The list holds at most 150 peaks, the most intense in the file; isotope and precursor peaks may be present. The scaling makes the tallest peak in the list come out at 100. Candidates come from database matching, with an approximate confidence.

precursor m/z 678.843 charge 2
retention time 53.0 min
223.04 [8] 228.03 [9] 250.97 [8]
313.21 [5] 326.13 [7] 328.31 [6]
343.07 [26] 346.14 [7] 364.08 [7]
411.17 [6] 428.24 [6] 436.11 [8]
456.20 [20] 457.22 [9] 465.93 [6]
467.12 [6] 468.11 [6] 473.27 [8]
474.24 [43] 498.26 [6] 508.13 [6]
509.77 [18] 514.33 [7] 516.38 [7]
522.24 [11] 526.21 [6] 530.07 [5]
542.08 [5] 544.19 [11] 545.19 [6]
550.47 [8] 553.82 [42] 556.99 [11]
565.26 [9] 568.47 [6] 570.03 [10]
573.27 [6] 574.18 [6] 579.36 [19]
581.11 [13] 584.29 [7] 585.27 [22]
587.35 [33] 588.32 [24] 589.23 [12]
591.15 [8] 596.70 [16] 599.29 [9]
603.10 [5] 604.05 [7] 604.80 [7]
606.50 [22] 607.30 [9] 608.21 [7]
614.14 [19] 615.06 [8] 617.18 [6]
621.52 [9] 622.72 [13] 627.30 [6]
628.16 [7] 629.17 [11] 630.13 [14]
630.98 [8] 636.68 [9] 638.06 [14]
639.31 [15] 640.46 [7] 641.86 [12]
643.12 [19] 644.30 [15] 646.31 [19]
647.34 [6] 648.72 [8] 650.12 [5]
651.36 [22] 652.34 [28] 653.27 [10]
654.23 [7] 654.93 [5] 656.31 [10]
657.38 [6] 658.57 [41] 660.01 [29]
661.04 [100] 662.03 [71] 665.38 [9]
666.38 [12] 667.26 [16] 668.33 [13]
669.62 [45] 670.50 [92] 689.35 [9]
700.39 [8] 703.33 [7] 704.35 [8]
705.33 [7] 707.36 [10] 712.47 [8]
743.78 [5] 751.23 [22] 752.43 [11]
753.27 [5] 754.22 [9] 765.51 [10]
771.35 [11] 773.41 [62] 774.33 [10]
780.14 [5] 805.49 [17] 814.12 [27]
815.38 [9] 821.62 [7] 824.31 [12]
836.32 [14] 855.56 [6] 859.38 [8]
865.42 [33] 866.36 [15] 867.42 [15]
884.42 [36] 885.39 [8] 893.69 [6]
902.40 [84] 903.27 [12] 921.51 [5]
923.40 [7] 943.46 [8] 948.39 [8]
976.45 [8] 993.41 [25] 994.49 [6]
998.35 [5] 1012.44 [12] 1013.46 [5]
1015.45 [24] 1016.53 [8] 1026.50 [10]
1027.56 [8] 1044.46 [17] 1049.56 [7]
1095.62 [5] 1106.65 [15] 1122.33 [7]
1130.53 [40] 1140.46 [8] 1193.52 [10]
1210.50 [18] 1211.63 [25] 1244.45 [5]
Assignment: SYLQNYDNLVK
Reliability: 0.99
Elemental formula: C61H93N15O20
Monoisotopic mass: 1355.6721 Da
Share of listed intensity explained: 17%
Backbone bonds with an ion: 6 of 10
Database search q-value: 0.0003
Precursor neutral mass: 1355.671 Da
Stretches of unproven order: S1-Y2, N5-D7, L9-V10
Marked peaks:
mz,ion
223.04,a2
250.97,b2
346.14,b3-H2O
364.08,b3
473.27,y4
474.24,b4-H2O
553.82,y9^2
669.62,precursor-H2O^2
751.23,y6 or b6-H2O
865.42,y7
867.42,b7-NH3
884.42,b7
885.39,b7 M+1
976.45,y8-NH3
993.41,y8
994.49,y8 M+1
998.35,b8
1106.65,y9
1193.52,b10-NH3
1210.50,b10

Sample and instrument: The protein sample was treated with trypsin for digestion. Fragmented by CID. Fragment masses are of low resolution, good to about 0.5 m/z.